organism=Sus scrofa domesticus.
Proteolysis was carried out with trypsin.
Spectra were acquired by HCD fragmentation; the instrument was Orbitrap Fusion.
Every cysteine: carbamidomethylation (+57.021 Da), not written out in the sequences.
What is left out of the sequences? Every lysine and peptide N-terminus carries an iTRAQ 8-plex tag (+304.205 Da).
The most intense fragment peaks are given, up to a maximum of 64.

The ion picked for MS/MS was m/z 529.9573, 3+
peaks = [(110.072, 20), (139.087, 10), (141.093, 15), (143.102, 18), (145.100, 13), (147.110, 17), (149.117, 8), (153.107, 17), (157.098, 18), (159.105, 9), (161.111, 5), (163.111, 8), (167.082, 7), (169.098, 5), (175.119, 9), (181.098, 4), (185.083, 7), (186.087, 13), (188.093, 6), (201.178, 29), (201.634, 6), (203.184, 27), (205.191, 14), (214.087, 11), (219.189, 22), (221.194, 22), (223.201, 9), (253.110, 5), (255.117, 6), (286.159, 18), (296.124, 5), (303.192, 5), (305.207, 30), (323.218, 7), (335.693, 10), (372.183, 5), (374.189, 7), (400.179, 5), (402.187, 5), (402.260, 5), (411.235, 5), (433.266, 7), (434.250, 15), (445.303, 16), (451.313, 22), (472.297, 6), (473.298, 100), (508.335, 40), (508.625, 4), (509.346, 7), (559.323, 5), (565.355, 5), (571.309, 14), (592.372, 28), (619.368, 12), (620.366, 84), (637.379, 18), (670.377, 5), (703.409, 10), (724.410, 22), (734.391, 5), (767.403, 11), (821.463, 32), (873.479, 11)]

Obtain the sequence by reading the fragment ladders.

A neutral mass of 1586.850 Da follows from the precursor at m/z 529.9573 with charge 3+.

From the C-terminus, the y series, with water plus one proton (19.018) as its origin:
y1 451.313: +432.295 = K(+304.21)
y2 508.335: +57.022 = G
y3 637.379: +129.044 = E
y4 724.410: +87.031 = S
y5 821.463: +97.053 = P
Delta (MH+ - last y): 766.39 = a gap, left open

Beginning at a proton (1.007), read the b ions from the N-terminus:
b1 402.260: +401.253 = P with the terminal +304.21
b2 473.298: +71.038 = A
b3 620.366: +147.068 = F
b4 767.403: +147.037 = M(+15.99)

We match the spectrum to PAFM[+15.9949]PSEGK, calculated mass 1586.859 Da.

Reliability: confident, 99%
Matched peaks: 402.260 is b(1), 411.235 is y(5)++, 445.303 is a(2), 451.313 is y(1), 473.298 is b(2), 508.335 is y(2), 508.625 is precursor-CH4SO+++, 592.372 is a(3), 619.368 is y(3)-H2O, 620.366 is b(3), 637.379 is y(3), 724.410 is y(4), 767.403 is b(4), 821.463 is y(5)